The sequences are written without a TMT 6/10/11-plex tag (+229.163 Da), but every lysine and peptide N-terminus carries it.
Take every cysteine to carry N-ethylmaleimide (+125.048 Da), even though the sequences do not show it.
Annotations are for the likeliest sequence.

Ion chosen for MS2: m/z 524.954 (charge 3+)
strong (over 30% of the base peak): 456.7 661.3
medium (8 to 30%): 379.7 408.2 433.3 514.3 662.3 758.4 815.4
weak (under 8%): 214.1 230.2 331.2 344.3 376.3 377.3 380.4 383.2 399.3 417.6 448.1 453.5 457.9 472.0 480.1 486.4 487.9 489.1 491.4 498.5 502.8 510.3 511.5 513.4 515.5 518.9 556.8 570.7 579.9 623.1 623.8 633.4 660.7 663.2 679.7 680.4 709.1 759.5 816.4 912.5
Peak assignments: y6 2+ or b6 2+ (456.7) | y3 or b3 (661.3) | y4 2+ or b4 2+ (379.7) | b2 (514.3) | y5 or b5 (815.4) | y5 2+ or b5 2+ (408.2) | y4 or b4 (758.4) | y2 (433.3) | b7 2+ (570.7) | a3 (633.4) | prec-H2O 3+ (518.9) | b1 (377.3)
Peptide call: FHFPGPCGK (99%)
Modified residues: only the fixed ones | Chemical formula: C69[13C]8H111N15[15N]2O16S | Theoretical neutral mass: 1571.8325 Da | Bond coverage: 3 of 8 | Protein: NAD-dependent protein deacylase sirtuin-5, mitochondrial (Sirt5, Q8K2C6) | Species: Mus musculus | Order not shown by the fragments: F3-C7, G8-K9

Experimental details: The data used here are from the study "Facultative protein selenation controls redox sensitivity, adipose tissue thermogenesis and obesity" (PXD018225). The sample was taken from Mus musculus. The digest was prepared with trypsin. The measurements used LTQ Orbitrap Velos as the mass spectrometer and CID for fragmentation. Expect fragment mass errors of up to 0.5 m/z.